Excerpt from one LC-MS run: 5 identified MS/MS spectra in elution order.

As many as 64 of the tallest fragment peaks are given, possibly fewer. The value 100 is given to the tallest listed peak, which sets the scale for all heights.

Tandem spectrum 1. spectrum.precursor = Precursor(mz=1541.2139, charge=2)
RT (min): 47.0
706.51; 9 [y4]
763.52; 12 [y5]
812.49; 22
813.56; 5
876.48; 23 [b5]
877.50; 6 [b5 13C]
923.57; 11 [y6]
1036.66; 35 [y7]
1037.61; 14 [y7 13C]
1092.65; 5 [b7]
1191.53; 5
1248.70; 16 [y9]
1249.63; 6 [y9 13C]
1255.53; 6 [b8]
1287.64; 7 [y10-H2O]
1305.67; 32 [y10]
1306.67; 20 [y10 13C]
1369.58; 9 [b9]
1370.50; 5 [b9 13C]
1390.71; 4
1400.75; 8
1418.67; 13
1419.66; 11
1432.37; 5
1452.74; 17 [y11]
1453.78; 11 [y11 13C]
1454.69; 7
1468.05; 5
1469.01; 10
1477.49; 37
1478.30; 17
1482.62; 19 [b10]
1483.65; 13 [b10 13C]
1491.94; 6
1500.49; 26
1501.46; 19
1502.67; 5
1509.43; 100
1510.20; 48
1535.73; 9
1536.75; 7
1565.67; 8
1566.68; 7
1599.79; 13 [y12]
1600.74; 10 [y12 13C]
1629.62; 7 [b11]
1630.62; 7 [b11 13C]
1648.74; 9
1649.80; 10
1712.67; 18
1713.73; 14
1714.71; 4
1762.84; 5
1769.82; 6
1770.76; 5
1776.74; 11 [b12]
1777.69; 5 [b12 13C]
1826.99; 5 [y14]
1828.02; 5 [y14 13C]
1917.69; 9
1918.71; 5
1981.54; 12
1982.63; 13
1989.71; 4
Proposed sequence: (+304.21)-DM(+15.99)HGDSEYNIM(+15.99)FGPDIC(+57.02)GPGTK(+304.21) 99%
Explained intensity: 41%
Neutral mass: 3080.413 Da

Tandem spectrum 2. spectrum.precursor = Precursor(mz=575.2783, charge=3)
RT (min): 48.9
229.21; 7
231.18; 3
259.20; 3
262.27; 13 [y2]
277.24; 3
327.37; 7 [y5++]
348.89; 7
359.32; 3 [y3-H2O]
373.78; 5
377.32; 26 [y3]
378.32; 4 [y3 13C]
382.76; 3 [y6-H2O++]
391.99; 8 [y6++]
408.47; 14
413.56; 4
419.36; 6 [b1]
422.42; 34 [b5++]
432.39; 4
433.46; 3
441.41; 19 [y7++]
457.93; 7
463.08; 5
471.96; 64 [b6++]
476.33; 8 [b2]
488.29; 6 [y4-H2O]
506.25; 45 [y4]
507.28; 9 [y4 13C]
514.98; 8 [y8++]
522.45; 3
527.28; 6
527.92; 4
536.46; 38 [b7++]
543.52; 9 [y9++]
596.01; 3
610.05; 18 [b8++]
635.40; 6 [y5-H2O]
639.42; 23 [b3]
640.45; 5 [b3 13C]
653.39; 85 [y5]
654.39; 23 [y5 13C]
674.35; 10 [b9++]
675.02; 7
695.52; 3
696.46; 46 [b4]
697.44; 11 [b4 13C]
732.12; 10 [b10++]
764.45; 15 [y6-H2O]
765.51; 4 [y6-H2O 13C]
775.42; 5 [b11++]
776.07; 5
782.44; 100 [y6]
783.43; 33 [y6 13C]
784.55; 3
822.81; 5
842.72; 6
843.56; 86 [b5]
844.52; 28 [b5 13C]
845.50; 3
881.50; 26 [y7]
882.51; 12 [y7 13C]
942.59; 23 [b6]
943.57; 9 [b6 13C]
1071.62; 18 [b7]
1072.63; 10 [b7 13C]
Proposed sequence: (+304.21)-NGYGFVEFEDSR 99%
Explained intensity: 89%
Neutral mass: 1722.813 Da

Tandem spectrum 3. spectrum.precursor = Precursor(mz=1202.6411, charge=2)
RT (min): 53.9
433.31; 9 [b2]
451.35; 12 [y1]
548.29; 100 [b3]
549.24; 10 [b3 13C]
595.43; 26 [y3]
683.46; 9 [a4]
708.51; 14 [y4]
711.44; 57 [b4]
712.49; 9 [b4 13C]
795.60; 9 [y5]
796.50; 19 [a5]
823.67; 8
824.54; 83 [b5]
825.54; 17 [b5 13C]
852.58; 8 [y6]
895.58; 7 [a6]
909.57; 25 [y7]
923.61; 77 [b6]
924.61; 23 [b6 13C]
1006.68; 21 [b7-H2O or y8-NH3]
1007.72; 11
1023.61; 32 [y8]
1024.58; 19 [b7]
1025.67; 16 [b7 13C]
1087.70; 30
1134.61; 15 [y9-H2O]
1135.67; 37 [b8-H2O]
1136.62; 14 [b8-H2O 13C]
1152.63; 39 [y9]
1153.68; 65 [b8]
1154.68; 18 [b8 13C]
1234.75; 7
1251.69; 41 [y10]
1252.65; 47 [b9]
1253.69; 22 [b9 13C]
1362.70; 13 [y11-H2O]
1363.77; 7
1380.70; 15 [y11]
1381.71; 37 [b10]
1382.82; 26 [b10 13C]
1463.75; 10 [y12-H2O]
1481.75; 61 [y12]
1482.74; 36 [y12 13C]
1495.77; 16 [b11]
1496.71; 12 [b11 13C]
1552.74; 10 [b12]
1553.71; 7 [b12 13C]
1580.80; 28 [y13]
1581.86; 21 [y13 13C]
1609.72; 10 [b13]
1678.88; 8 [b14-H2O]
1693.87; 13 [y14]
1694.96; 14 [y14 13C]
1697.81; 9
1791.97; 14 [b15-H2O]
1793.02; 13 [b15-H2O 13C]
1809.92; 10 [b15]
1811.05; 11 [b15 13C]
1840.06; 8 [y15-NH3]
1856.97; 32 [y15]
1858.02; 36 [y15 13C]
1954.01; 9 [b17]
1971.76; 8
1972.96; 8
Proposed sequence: (+304.21)-GADYLVTEVENGGSLGSK(+304.21) 99%
Explained intensity: 94%
Neutral mass: 2403.268 Da

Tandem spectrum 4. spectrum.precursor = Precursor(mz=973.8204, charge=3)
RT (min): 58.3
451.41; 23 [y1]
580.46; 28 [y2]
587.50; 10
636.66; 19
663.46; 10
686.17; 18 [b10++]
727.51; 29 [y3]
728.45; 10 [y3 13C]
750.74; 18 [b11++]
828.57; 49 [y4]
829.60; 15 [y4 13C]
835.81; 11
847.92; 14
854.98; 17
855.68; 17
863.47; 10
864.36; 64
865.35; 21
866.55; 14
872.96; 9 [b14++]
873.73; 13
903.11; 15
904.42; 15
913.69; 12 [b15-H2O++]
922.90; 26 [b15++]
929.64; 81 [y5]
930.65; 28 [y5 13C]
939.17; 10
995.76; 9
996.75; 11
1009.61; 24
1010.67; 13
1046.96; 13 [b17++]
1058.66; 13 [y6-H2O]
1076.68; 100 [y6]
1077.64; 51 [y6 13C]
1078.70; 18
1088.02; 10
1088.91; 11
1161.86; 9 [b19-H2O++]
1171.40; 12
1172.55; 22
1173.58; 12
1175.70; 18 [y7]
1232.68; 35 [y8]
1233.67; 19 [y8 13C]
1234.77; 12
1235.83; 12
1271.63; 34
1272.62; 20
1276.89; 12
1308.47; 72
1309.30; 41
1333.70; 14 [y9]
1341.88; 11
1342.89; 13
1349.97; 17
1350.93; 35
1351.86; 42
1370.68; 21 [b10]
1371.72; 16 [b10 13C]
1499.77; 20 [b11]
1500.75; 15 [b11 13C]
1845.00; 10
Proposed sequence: (+304.21)-RGDAGAEYVM(+15.99)ESTGVFTTM(+15.99)EK(+304.21) 90%
Explained intensity: 49%
Neutral mass: 2918.439 Da

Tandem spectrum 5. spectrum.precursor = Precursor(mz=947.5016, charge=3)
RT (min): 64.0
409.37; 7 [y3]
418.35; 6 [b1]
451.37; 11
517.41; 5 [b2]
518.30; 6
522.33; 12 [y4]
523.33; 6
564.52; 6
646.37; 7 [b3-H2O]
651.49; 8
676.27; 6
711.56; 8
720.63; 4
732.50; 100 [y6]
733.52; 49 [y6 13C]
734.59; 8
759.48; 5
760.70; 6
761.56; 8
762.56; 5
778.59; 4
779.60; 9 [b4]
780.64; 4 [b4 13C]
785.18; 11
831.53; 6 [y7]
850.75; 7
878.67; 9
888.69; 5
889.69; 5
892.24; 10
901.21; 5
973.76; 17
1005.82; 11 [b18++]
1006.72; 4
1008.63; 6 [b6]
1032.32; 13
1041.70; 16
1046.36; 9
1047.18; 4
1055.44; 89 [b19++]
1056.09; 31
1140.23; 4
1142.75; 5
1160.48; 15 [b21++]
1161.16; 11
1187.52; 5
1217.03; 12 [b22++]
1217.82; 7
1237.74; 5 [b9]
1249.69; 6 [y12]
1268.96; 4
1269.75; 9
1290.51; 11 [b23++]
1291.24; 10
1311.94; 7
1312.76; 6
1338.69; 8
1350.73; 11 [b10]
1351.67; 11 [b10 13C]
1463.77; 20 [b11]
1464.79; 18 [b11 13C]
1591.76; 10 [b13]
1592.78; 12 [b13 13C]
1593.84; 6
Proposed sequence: (+304.21)-IVFDTQGDGILGAGSC(+57.02)GGVPILFSR 99%
Explained intensity: 58%
Neutral mass: 2839.483 Da

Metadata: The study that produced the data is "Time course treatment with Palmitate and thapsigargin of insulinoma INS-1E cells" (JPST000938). Taxon: Rattus rattus. Digest: trypsin. The peptide ions were fragmented by CID; the mass spectrometer was LTQ Orbitrap Velos. The fragment scans are low resolution (about ±0.5 m/z).